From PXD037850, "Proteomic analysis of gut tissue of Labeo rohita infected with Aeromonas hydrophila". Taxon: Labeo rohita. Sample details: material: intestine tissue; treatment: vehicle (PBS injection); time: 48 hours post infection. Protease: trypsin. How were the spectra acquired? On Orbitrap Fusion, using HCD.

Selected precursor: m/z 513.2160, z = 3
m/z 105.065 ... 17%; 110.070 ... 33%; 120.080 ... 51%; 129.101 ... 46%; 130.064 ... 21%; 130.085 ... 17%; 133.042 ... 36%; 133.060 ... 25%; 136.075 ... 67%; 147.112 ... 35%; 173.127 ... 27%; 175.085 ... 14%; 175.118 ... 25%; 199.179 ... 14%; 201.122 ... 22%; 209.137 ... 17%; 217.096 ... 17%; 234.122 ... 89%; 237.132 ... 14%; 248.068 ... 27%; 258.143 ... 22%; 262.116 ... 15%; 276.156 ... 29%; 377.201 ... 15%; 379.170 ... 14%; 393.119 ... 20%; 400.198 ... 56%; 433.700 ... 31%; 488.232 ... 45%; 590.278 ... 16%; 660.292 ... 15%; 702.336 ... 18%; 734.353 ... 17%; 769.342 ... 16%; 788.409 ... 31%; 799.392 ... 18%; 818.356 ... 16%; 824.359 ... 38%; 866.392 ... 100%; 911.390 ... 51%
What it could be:
* NFYSC(cam)PSGHPDEK [99%]
Matched intensity: 56%; Cleavages seen: 6 of 12; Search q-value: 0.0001
Fragment matches:
* 110.070 = imm. H
* 120.080 = imm. F
* 129.101 = y1-H2O
* 130.085 = y1-NH3
* 133.042 = imm. C(cam)
* 136.075 = imm. Y
* 147.112 = y1
* 234.122 = a2
* 248.068 = internal-SC(cam)
* 258.143 = y2-H2O
* 262.116 = b2
* 276.156 = y2
* 379.170 = internal-PSGH
* 433.700 = y8 2+
* 488.232 = y4
* 769.342 = y7
* 866.392 = y8